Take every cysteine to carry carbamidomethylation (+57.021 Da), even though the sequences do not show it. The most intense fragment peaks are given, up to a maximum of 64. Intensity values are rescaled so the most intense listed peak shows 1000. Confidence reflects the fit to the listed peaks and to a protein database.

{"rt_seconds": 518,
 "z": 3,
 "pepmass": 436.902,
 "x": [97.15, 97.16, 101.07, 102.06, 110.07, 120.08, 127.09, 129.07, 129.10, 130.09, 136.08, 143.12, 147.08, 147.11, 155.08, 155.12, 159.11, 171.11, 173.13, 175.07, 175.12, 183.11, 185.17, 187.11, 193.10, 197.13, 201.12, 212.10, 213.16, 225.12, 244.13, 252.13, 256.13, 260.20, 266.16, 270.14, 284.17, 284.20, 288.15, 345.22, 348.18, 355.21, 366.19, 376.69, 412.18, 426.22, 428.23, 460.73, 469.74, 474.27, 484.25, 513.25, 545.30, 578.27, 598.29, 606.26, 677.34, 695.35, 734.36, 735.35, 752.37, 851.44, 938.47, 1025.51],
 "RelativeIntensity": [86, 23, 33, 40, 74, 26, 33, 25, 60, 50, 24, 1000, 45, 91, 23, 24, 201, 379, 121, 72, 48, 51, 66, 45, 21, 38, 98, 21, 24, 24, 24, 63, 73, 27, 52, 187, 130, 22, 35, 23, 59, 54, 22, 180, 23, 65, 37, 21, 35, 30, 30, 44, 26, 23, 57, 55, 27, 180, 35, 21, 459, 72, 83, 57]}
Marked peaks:
147.11	y1 +K
284.17	y2 +H
355.21	y3 +A
484.25	y4 +E
598.29	y5 +N
695.35	y6 +P
348.18	y6²⁺
752.37	y7 +G
376.69	y7²⁺
851.44	y8 +V
426.22	y8²⁺
938.47	y9 +S
469.74	y9²⁺
513.25	y10²⁺ +S
171.11	b2 +AV
284.20	b3 +L
129.10	y1-H2O
130.09	y1-NH3
266.16	y2-H2O
677.34	y6-H2O
734.36	y7-H2O
735.35	y7-NH3
460.73	y9-H2O²⁺
143.12	a2
127.09	int. GP-CO
147.08	int. SS-CO
155.08	int. GP
159.11	int. SV-CO
173.13	int. LS-CO
175.07	int. SS
183.11	int. LS-H2O
185.17	int. VL-CO
187.11	int. SV
201.12	int. LS
212.10	int. PN
213.16	int. VL
244.13	int. SVG
270.14	int. LSS-H2O
288.15	int. LSS
412.18	int. PNEA
102.06	imm E
110.07	imm H
ID: AVLSSVGPNEAHK (confidence 99%)
Calculated mass: 1307.6834 Da; Intensity explained: 84%; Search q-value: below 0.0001; Precursor neutral mass: 1307.684 Da; Stretches of unproven order: A1-V2

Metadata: Six edible insect species were profiled by nanoflow LC-MS/MS to build homology-based protein databases and detect allergens. The design compares species rather than treatments. Proteins were subjected to digestion with trypsin. Instrument = Q Exactive HF.